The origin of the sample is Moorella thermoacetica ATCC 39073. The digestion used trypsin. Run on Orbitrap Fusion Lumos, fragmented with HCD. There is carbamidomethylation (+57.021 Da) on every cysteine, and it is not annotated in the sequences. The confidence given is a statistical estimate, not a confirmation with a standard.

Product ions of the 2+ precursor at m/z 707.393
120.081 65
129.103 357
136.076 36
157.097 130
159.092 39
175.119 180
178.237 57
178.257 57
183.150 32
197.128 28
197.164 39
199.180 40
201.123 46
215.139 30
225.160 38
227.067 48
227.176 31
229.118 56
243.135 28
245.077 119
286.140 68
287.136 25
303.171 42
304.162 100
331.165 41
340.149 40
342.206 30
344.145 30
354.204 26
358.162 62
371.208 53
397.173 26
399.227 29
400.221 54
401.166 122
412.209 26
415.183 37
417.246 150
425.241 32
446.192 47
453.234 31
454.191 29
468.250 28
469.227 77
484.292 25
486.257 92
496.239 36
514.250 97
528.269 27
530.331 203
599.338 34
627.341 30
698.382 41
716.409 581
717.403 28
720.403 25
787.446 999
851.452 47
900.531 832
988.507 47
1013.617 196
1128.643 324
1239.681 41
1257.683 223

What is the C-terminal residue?
The residue is arginine (R).

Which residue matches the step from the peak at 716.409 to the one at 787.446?
The residue matching the gap of 71.037 is alanine (A), residue mass 71.037.

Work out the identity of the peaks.
175.119 y1 +R
304.162 y2 +E
417.246 y3 +L
530.331 y4 +I
716.409 y5 +W
787.446 y6 +A
900.531 y7 +L
1013.617 y8 +L
1128.643 y9 +D
1257.683 y10 +E
157.097 b2 +GV
286.140 b3 +E
401.166 b4 +D
514.250 b5 +L
627.341 b6 +L
287.136 y2-NH3
400.221 y3-NH3
496.239 b5-H2O
129.103 a2
486.257 a5
599.338 a6
199.180 LL-CO internal
201.123 VE-CO internal
215.139 LE-CO internal
227.067 ED-H2O internal
227.176 LL internal
229.118 VE internal
243.135 LE internal
245.077 ED internal
340.149 EDL-H2O internal
344.145 VED internal
358.162 EDL internal
371.208 LAW internal
484.292 LLAW internal
159.092 immonium W

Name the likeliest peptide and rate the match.
GVEDLLAWILER
Match confidence: 0.99
Other possibilities: none

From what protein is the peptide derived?
Nitrite and sulphite reductase 4Fe-4S region (Moth_0506, Q2RL53), residues 178 to 189; the same sequence is also encoded elsewhere (other genes: 1).

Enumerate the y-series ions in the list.
y1, y2, y3, y4, y5, y6, y7, y8, y9 and y10.